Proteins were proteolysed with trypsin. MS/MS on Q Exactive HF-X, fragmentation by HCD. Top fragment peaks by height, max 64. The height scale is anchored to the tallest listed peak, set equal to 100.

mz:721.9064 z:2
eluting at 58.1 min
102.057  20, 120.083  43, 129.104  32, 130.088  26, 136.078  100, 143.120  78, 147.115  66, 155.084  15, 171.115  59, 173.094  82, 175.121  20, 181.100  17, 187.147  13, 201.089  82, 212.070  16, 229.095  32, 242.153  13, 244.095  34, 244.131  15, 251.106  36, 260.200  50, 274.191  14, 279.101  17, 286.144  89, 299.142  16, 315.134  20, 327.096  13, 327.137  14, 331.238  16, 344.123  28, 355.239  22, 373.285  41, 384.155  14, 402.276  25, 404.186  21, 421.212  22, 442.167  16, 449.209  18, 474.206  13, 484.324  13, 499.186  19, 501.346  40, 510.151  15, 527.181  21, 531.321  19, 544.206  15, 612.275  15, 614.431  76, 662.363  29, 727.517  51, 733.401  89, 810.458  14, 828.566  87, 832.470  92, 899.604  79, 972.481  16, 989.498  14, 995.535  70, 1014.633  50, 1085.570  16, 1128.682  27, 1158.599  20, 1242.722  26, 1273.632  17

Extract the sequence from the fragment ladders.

The uncharged mass of the precursor at m/z 721.9064 (2+) is 1441.798 Da.

y ladder from the C-terminus, baseline water + proton = 19.018:
y1 147.115: +128.097 = K
y2 260.200: +113.085 = L/I
y3 373.285: +113.085 = L/I
y4 501.346: +128.061 = Q
y5 614.431: +113.085 = L/I
y6 727.517: +113.086 = L/I
y7 828.566: +101.049 = T
y8 899.604: +71.038 = A
y9 1014.633: +115.029 = D
y10 1128.682: +114.049 = N
y11 1242.722: +114.040 = N
The last y ion falls 200.08 short of MH+, which corresponds to a gap that could be A + E

b ions, from the N-terminus, starting at a proton (1.007):
b2 201.089: +200.082 = a gap that could be A + E
b3 315.134: +114.045 = N
b5 544.206: +229.072 = a gap that could be D + N

Together the steps give <gap 200.082>NNDATLLQLLK, with each open stretch written as its mass. L = Leu or Ile.

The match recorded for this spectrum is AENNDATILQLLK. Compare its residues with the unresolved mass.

AE accounts for the 200.082 gap (calc. 200.080).
The whole peptide comes to 1441.778 Da, against 1441.798 measured.

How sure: very strong, 99%
Fragment matches: 147.115: y1, 260.200: y2, 373.285: y3, 501.346: y4, 614.431: y5, 727.517: y6, 828.566: y7, 899.604: y8, 1014.633: y9, 1128.682: y10, 1242.722: y11, 201.089: b2, 315.134: b3, 544.206: b5, 129.104: y1-H2O, 130.088: y1-NH3, 484.324: y4-NH3, 527.181: b5-NH3, 173.094: a2, 344.123: NND internal, 355.239: ILQ internal, 102.057: immonium E
Likely also present: GLDYYVAMEAALK, charge 2, m/z 722.37; its peaks: 171.115: b2, 286.144: b3, 331.238: y3, 402.276: y4, 449.209: b4, 531.321: y5, 612.275: b5, 662.363: y6, 733.401: y7, 832.470: y8, 995.535: y9, 1158.599: y10, 1273.632: y11